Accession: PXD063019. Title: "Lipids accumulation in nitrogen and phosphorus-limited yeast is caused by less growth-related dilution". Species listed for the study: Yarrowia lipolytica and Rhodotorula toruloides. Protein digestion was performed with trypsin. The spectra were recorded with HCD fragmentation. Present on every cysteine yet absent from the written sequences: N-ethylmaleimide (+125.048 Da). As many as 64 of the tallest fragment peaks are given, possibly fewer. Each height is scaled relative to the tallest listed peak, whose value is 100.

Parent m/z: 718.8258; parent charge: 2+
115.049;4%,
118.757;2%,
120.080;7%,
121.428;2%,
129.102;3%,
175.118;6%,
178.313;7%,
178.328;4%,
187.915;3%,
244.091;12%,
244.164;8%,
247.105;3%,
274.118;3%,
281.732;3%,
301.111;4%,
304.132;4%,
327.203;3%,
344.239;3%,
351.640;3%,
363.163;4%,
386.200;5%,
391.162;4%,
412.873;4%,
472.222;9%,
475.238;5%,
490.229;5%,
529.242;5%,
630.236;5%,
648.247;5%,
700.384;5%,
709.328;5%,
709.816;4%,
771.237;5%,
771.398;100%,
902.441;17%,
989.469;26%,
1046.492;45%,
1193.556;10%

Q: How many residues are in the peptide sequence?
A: 13 residues long.

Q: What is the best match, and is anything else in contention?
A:
- GGEFGSMPEELQR | confident, 99%

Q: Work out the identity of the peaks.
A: 175.118 = y1, 771.398 = y6, 386.200 = y6 2+, 902.441 = y7, 989.469 = y8, 1046.492 = y9, 1193.556 = y10, 115.049 = b2, 244.091 = b3, 391.162 = b4, 648.247 = b7-H2O, 363.163 = a4, 709.816 = precursor-H2O 2+, 120.080 = immonium F

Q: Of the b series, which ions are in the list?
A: b2, b3 and b4.

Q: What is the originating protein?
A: Uncharacterized protein (AAT19DRAFT_12807, A0A2T0ACQ0, Rhodotorula toruloides), residues 69 to 81.